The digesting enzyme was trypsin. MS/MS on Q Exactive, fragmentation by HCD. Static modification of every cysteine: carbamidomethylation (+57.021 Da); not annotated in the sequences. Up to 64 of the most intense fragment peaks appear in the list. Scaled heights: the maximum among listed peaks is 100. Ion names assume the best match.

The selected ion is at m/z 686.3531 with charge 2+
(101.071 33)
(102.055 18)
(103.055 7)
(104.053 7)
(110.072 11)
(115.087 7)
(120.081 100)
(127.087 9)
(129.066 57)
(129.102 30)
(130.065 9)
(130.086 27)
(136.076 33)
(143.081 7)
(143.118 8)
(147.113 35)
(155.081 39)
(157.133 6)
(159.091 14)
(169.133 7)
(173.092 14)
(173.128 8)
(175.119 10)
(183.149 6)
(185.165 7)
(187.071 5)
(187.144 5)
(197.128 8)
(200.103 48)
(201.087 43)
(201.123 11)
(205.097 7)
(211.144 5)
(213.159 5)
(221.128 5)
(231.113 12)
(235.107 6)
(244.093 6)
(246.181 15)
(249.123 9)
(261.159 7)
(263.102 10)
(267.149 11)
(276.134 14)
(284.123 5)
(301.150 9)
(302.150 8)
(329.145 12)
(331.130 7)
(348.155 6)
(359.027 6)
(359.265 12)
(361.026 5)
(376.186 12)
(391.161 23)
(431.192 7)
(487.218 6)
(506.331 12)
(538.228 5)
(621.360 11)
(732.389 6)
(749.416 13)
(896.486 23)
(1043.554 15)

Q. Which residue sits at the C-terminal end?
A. K (lysine).

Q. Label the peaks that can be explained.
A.
147.11  y1 +K
246.18  y2 +V
359.27  y3 +L
506.33  y4 +F
621.36  y5 +D
749.42  y6 +Q
896.49  y7 +F
1043.55  y8 +F
129.07  b2 +GA
200.10  b3 +A
329.15  b4 +E
129.10  y1-H2O
130.09  y1-NH3
732.39  y6-NH3
101.07  a2
301.15  a4
115.09  int AA-CO
143.08  int AA
173.09  int AE-CO
185.17  int LV-CO
201.09  int AE
213.16  int LV
235.11  int DF-CO
244.09  int QD
261.16  int FL
263.10  int DF
276.13  int FQ
348.16  int AEF
376.19  int DFL
391.16  int FQD
538.23  int FFQD
102.06  immonium E
120.08  immonium F

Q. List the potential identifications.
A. GAAEFFQDFLVK - 99%

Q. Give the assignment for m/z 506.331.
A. You are looking at y4 at m/z 506.331, which corresponds to the last 4 residues (FLVK), charge 1+.

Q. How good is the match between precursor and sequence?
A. Against the calculated m/z of 686.3508, the error is +3.3 ppm.

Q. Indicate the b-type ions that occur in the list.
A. b2, b3 and b4.